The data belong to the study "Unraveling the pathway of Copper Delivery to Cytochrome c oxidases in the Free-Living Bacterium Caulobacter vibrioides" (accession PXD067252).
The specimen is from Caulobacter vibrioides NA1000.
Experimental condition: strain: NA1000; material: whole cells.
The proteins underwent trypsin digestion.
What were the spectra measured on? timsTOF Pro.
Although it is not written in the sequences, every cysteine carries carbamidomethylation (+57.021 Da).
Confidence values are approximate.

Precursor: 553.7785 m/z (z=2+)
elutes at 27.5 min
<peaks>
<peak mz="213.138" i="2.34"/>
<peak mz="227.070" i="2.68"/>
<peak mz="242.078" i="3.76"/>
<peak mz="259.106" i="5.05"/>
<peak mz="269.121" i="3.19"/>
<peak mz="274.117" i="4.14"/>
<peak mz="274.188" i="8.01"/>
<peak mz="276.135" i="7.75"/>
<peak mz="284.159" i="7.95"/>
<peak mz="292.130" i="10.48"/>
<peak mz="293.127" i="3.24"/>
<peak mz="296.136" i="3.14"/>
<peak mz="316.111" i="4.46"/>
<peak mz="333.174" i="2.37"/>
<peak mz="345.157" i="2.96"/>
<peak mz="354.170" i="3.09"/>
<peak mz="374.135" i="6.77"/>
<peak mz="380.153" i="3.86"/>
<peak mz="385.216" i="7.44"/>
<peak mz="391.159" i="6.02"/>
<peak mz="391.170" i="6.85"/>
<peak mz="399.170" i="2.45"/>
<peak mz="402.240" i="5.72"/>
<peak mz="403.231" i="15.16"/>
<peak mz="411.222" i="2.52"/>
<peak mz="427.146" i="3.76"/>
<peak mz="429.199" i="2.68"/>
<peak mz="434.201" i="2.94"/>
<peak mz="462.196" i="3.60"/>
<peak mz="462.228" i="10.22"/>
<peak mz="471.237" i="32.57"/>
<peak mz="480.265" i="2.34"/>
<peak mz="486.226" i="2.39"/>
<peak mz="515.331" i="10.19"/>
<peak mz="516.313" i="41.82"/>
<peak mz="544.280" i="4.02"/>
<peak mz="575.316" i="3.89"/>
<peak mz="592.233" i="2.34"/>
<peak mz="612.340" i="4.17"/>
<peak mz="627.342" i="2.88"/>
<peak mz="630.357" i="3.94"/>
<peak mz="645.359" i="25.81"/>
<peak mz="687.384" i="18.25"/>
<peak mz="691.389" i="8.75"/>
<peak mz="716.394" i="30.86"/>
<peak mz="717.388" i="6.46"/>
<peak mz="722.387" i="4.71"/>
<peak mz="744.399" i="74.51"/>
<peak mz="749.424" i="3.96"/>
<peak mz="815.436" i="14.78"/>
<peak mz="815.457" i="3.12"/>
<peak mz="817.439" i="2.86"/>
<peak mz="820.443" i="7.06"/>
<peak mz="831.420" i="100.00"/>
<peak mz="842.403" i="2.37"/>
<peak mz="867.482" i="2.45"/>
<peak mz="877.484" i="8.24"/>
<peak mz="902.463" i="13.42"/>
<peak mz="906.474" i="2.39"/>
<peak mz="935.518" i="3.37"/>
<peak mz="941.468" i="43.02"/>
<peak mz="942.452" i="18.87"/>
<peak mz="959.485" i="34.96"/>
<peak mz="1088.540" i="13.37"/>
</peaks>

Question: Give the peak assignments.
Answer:
- y2, 274.188
- y3, 403.231
- y4, 516.313
- y5, 645.359
- y6, 716.394
- y7, 831.420
- y8, 959.485
- b2, 276.135
- b3, 391.159
- b4, 462.196
- y3-H2O, 385.216
- y5-H2O, 627.342
- y8-H2O, 941.468
- y8-NH3, 942.452
- y8-H2O²⁺, 471.237
- b2-NH3, 259.106
- b3-NH3, 374.135
- a4, 434.201
- internal-DAEI, 429.199

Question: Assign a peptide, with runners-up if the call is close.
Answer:
  FQDAEIEVR (0.99)

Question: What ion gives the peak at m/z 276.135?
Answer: It is b2 at m/z 276.135: the first 2 residues (FQ), charge 1+.